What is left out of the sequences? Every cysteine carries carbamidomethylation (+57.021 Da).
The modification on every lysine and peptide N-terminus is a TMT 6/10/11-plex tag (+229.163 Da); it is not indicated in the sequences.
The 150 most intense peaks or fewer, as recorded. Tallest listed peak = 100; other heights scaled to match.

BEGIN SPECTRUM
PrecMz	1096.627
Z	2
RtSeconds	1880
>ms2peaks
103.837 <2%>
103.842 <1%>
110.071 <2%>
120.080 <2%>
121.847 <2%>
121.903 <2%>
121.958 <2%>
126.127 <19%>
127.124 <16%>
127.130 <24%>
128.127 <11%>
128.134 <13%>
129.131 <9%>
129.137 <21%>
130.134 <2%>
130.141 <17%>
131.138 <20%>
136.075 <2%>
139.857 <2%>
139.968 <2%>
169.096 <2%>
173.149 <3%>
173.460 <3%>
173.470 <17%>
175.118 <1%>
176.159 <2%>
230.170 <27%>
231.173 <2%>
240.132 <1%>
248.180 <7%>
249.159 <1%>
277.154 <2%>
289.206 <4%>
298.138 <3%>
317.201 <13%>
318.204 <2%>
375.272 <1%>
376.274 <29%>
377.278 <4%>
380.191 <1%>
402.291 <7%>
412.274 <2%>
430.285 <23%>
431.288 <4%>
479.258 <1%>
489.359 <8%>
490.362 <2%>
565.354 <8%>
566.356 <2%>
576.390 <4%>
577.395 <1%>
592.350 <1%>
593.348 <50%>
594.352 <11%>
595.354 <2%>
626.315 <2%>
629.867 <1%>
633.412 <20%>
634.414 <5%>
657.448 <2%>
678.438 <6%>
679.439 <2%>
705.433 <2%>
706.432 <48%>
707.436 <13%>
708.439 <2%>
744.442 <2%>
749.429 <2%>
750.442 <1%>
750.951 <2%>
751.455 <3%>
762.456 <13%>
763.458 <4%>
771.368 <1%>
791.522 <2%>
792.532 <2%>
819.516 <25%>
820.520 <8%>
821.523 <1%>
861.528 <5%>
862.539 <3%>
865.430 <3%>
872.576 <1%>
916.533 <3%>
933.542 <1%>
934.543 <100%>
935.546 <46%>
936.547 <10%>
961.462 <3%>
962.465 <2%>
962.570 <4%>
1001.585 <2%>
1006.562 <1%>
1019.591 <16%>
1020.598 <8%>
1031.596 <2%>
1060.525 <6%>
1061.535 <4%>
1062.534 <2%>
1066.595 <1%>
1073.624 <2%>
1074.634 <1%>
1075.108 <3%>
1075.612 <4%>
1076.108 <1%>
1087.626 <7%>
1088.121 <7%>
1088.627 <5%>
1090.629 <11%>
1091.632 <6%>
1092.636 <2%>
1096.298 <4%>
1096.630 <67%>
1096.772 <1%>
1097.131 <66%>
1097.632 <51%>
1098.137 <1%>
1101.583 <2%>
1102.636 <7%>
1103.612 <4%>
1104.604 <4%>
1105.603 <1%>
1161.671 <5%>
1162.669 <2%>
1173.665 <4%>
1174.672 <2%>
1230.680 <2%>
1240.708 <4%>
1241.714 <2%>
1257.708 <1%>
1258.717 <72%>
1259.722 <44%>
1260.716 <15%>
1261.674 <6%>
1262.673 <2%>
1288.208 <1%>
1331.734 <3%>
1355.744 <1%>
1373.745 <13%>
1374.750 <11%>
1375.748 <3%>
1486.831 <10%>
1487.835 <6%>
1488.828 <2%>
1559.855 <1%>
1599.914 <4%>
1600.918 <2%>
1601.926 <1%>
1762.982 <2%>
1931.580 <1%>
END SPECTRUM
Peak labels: y1 +K at 376.274; y2 +I at 489.359; y3 +S at 576.390; y4 +G at 633.412; y5 +E at 762.456; y6 +V at 861.528; y7 +T at 962.570; y8 +G at 1019.591; y9 +A at 1090.629; y10 +A at 1161.671; y11 +P at 1258.717; y11(2+) at 629.867; y12 +D at 1373.745; y13 +L at 1486.831; y14 +I at 1599.914; y15 +Y at 1762.982; b1 +S at 317.201; b2 +L at 430.285; b3 +Y at 593.348; b4 +I at 706.432; b5 +L at 819.516; b6 +D at 934.543; b7 +P at 1031.596; b8 +A at 1102.636; b9 +A at 1173.665; b10 +G at 1230.680; b11 +T at 1331.734; b13 +VE at 1559.855; y5-H2O at 744.442; y8-H2O at 1001.585; y11-H2O at 1240.708; y12-H2O at 1355.744; b2-H2O at 412.274; b6-H2O at 916.533; a1 at 289.206; a2 at 402.291; a3 at 565.354; a4 at 678.438; a5 at 791.522; a8 at 1074.634; p-H2O(2+) at 1087.626; p(2+) at 1096.630; internal PA at 169.096; internal PAA at 240.132; internal LY-CO at 249.159; internal LY at 277.154; imm Y at 136.075; cleaved tag at 230.170; tag reporter at 126.127; tag reporter at 127.124; tag reporter at 127.130; tag reporter at 128.127; tag reporter at 128.134; tag reporter at 129.131; tag reporter at 129.137; tag reporter at 130.134; tag reporter at 130.141; tag reporter at 131.138; cleaved tag 13C at 231.173; b1 13C at 318.204; y1 13C at 377.278; b2 13C at 431.288; y2 13C at 490.362; a3 13C at 566.356; y3 13C at 577.395; b3 13C at 594.352; b3 13C2 at 595.354; y4 13C at 634.414; a4 13C at 679.439; b4 13C at 707.436; b4 13C2 at 708.439; y5 13C at 763.458; a5 13C at 792.532; b5 13C at 820.520; b5 13C2 at 821.523; y6 13C at 862.539; b6 13C at 935.546; b6 13C2 at 936.547; y8 13C at 1020.598; p-H2O(2+) 13C at 1088.121; p-H2O(2+) 13C2 at 1088.627; y9 13C at 1091.632; y9 13C2 at 1092.636; p(2+) 13C at 1097.131; p(2+) 13C2 at 1097.632; p(2+) 13C3 at 1098.137; y10 13C at 1162.669; b9 13C at 1174.672; y11-H2O 13C at 1241.714; y11 13C at 1259.722; y11 13C2 at 1260.716; y12 13C at 1374.750; y12 13C2 at 1375.748; y13 13C at 1487.835; y13 13C2 at 1488.828; y14 13C at 1600.918; y14 13C2 at 1601.926
Likeliest peptide: SLYILDPAAGTVEGSIK (confidence 99%)
Modifications: only the fixed ones; Formula: C94[13C]8H168N20[15N]2O30; Theoretical neutral mass: 2191.2506 Da; Bond coverage: 16 of 16; Source protein: F-actin-capping protein subunit alpha (CTHT_0041430, P9WF01); Organism: Chaetomium thermophilum; Precursor neutral mass: 2191.239 Da; Order not shown by the fragments: none

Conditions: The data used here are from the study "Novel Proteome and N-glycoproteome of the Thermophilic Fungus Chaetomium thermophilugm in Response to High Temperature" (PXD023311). Sample: Thermochaetoides thermophila. Experimental condition: strain: CGMCC 3.17990; material: mycelium; medium: CCM medium; time: 3 days growth; temperature: 30, 50 and 55 °C mixed in one TMT set; fraction: 8. For digestion, trypsin was used. MS/MS on Q Exactive Plus, fragmentation by HCD.